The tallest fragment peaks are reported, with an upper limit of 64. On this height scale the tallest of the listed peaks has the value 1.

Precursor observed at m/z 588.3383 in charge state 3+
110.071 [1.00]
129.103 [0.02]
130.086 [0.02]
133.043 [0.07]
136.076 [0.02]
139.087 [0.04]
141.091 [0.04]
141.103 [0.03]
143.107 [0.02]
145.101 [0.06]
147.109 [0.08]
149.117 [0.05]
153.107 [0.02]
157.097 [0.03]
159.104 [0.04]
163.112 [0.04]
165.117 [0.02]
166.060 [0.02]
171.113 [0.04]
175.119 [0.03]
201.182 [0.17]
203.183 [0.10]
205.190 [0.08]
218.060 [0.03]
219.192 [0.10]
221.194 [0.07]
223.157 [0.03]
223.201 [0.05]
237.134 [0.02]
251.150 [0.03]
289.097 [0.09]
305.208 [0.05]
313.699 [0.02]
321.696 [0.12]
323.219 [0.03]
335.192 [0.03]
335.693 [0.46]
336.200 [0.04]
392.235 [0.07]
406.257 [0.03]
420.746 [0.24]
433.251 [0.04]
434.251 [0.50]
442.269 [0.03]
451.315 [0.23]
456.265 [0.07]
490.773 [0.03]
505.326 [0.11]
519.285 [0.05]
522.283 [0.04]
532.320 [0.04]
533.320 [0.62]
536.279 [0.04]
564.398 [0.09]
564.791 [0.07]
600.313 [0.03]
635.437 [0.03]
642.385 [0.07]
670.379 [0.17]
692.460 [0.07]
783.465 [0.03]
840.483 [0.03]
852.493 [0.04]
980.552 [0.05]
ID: (itraq8)-EVHLGAC(cam)GALK(itraq8)
Confidence in the match: 99%
Next best: none
Modifications: an iTRAQ 8-plex tag on the N-terminus, carbamidomethylation on C7 and an iTRAQ 8-plex tag on K11; Matched intensity: 72%; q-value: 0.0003; Precursor neutral mass: 1761.993 Da; Residues whose order the peaks leave open: none
Fragment matches:
imm(H): 110.071
imm(C(cam)): 133.043
int LG: 171.113
int C(cam)G: 218.060
int VH: 237.134
int HL: 251.150
int GAC(cam): 289.097
b3++: 335.693
b4++: 392.235
a1: 406.257
b5++: 420.746
b1: 434.251
y1: 451.315
b6++: 456.265
y7++: 490.773
a2: 505.326
b2: 533.320
b7++: 536.279
y2: 564.398
b8++: 564.791
b9++: 600.313
y3: 635.437
a3: 642.385
b3: 670.379
y4: 692.460
b4: 783.465
b5: 840.483
y5: 852.493
y7: 980.552

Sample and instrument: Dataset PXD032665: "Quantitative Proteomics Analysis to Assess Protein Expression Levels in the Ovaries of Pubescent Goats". The biological source of the sample is Capra hircus. Conditions of this sample: strain: Anhui white goat; material: ovary; itraq mix: prepubertal and pubertal ovaries. The proteins were cleaved with trypsin. MS used: Q Exactive HF.